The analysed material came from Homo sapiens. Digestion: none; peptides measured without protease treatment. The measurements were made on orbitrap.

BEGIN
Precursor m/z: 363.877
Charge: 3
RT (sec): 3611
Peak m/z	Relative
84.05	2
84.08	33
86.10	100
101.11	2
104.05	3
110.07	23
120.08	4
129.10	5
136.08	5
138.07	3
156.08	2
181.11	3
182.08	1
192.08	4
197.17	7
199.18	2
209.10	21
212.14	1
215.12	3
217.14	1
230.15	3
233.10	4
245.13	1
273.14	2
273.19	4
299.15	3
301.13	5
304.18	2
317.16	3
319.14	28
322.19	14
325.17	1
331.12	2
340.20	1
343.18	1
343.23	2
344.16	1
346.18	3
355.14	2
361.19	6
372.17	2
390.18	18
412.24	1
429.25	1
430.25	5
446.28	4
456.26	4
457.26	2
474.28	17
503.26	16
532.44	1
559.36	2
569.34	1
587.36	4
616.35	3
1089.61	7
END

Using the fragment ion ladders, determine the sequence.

Given a precursor m/z of 363.877 and a charge of 3+, the neutral mass equals 1088.609 Da.

The y-ion series, read from the C-terminus, with a start of 19.018 (water plus a proton):
y1 182.08: +163.06 = Y
y2 319.14: +137.06 = H
y3 390.18: +71.04 = A
y4 503.26: +113.08 = L/I
y5 616.35: +113.09 = L/I
Last y ion to MH+: 473.27 = a stretch that the mass alone does not identify

Reading from the N-terminal end, the b series starts at a proton (1.007):
b2 230.15: +229.14 = tentatively K + T, order unknown
b3 361.19: +131.04 = M
b4 474.28: +113.09 = L/I
b5 587.36: +113.08 = L/I

Reading, N- to C-terminus: [229.14 Da]MLLLAHY (unresolved stretches are given as masses). L stands for leucine or isoleucine, which have the same mass.

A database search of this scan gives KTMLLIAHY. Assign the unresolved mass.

229.14: KT, 229.143 by calculation
The peptide's calculated mass is 1088.605 Da.

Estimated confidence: confident, 99%
Peaks accounted for: 84.08 -> imm. K-NH3, 86.10 -> imm. L/I, 101.11 -> a1, 104.05 -> imm. M, 110.07 -> imm. H, 136.08 -> imm. Y, 181.11 -> int AH-CO, 182.08 -> y1, 209.10 -> int AH, 212.14 -> b2-H2O, 217.14 -> int ML-CO, 230.15 -> b2, 233.10 -> int TM, 245.13 -> int ML, 301.13 -> y2-H2O, 319.14 -> y2, 322.19 -> int IAH, 343.18 -> b3-H2O, 344.16 -> b3-NH3, 346.18 -> int TML, 361.19 -> b3, 372.17 -> y3-H2O, 390.18 -> y3, 446.28 -> a4, 456.26 -> b4-H2O, 474.28 -> b4, 503.26 -> y4, 559.36 -> a5, 569.34 -> b5-H2O, 587.36 -> b5, 616.35 -> y5, 1089.61 -> precursor